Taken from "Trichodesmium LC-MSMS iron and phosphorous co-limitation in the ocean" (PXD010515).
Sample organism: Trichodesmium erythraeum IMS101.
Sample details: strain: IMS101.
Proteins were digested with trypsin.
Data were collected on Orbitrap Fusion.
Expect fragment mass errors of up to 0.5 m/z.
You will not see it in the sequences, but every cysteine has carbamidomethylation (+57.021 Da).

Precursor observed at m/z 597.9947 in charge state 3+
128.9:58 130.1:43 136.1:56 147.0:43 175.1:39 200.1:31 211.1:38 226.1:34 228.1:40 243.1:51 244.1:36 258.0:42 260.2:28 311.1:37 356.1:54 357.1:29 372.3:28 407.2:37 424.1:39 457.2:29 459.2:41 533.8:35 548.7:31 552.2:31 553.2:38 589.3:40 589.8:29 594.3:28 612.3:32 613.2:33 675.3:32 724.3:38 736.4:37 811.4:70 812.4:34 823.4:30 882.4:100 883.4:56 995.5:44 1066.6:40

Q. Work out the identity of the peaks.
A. 147.0 is y1 | 260.2 is y2 | 459.2 is y4 | 724.3 is y6 | 811.4 is y7 | 882.4 is y8 | 995.5 is y9 | 1066.6 is y10 | 533.8 is y10++ | 228.1 is b2 | 356.1 is b3 | 823.4 is b15++ | 589.8 is y11-NH3++ | 594.3 is b11-H2O++ | 200.1 is a2 | 812.4 is y7 iso1 | 883.4 is y8 iso1

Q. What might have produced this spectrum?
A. INQIEQAIASHQQAIK - 99%

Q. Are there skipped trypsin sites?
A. Zero missed sites.

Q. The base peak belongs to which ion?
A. m/z 882.4 = y8; the last 8 residues (ASHQQAIK), charge 1+.